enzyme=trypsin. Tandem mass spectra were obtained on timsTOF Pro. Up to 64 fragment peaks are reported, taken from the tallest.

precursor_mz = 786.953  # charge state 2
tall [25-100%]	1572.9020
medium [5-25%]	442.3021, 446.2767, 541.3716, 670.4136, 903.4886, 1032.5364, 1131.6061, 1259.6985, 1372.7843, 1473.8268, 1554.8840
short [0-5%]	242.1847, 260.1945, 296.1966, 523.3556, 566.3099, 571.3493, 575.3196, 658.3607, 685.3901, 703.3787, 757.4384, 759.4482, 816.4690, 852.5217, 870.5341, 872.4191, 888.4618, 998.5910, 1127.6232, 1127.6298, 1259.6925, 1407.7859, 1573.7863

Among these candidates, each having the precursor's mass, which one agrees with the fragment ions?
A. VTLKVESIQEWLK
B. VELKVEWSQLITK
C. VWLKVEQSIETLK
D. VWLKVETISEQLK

A. Series b and y, matched ions: 19 for A, 1 for B, 2 for C and 2 for D.

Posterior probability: 99%
Peak assignments: {"1572.9020": "p", "1259.6985": "y10", "541.3716": "b5", "1131.6061": "y9", "1032.5364": "y8", "1372.7843": "y11", "903.4886": "y7", "670.4136": "b6", "1473.8268": "y12", "446.2767": "y3", "442.3021": "b4", "296.1966": "b3-H2O", "575.3196": "y4", "703.3787": "y5", "523.3556": "b5-H2O", "242.1847": "y2-H2O", "870.5341": "b8", "1127.6298": "b10", "998.5910": "b9", "852.5217": "b8-H2O", "260.1945": "y2", "566.3099": "y9^2", "757.4384": "b7", "816.4690": "y6"}